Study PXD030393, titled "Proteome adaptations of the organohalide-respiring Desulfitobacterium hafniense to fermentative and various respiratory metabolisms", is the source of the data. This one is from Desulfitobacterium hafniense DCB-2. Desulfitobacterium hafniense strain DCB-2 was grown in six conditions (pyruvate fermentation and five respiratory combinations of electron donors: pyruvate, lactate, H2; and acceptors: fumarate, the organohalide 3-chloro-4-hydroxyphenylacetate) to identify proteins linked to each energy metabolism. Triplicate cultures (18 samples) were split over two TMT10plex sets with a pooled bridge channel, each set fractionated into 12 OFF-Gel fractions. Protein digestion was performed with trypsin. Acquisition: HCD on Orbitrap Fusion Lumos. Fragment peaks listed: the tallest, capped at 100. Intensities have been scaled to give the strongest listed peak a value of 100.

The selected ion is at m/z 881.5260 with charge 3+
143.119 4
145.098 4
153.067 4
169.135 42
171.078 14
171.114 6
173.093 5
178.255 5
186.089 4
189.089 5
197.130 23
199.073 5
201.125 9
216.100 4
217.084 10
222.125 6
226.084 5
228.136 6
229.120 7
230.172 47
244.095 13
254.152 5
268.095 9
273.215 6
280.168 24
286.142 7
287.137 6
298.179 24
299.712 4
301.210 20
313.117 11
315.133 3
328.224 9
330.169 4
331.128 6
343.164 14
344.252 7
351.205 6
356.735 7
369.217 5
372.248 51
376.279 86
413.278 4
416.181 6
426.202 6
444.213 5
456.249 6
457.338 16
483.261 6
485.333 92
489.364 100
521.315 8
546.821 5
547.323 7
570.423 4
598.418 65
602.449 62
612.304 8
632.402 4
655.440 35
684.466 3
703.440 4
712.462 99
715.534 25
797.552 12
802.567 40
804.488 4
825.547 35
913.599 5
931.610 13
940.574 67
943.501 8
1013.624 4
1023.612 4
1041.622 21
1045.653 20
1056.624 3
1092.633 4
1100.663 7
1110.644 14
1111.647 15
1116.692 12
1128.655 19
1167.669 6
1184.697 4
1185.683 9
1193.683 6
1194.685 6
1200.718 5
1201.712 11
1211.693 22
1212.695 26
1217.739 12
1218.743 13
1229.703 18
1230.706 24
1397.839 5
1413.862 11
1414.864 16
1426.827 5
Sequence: [+229.1629]-AAILGGLDTSTPVTANESLILK[+229.1629]
Reliability: 0.99
Modified residues: a TMT 6/10/11-plex tag on the N-terminus and a TMT 6/10/11-plex tag on K22; Molecular formula: C112[13C]8H206N26[15N]2O37; Calculated mass: 2641.5308 Da; Error: +9.6 ppm; Intensity explained: 90%; Taxon: Desulfitobacterium hafniense; Order not fixed by the main ion series: P12-V13
Peak identities:
| m/z | ion |
|---|---|
| 143.119 | LG-CO internal |
| 145.098 | TA-CO internal |
| 169.135 | PV-CO internal |
| 171.078 | TS-H2O internal |
| 171.114 | LG internal |
| 173.093 | TA internal |
| 186.089 | AN internal |
| 189.089 | TS internal |
| 197.130 | PV internal |
| 199.073 | DT-H2O internal |
| 201.125 | VT internal |
| 216.100 | NE-CO internal |
| 217.084 | DT internal |
| 226.084 | NE-H2O internal |
| 228.136 | LGG internal |
| 229.120 | LD internal |
| 230.172 | intact tag |
| 244.095 | NE internal |
| 273.215 | a1 |
| 280.168 | TPV-H2O internal |
| 286.142 | GLD internal |
| 287.137 | TAN internal |
| 298.179 | TPV internal |
| 301.210 | b1 |
| 313.117 | NES-H2O internal |
| 315.133 | ANE internal |
| 330.169 | LDT internal |
| 331.128 | NES internal |
| 343.164 | GGLD internal |
| 344.252 | a2 |
| 369.217 | PVTA internal |
| 372.248 | b2 |
| 376.279 | y1 |
| 416.181 | TANE internal |
| 444.213 | NESL internal |
| 457.338 | a3 |
| 483.261 | PVTAN internal |
| 485.333 | b3 |
| 489.364 | y2 |
| 570.423 | a4 |
| 598.418 | b4 |
| 602.449 | y3 |
| 612.304 | PVTANE internal |
| 655.440 | b5 |
| 684.466 | a6 |
| 712.462 | b6 |
| 715.534 | y4 |
| 797.552 | a7 |
| 802.567 | y5 |
| 825.547 | b7 |
| 913.599 | y6-H2O |
| 931.610 | y6 |
| 940.574 | b8 |
| 1013.624 | a9 |
| 1023.612 | b9-H2O |
| 1041.622 | b9 |
| 1045.653 | y7 |
| 1100.663 | a10 |
| 1110.644 | b10-H2O |
| 1111.647 | b10-H2O M+1 |
| 1116.692 | y8 |
| 1128.655 | b10 |
| 1200.718 | y9-NH3 |
| 1201.712 | a11 |
| 1211.693 | b11-H2O |
| 1212.695 | b11-H2O M+1 |
| 1217.739 | y9 |
| 1218.743 | y9 M+1 |
| 1229.703 | b11 |
| 1230.706 | b11 M+1 |
| 1413.862 | y11 |
| 1414.864 | y11 M+1 |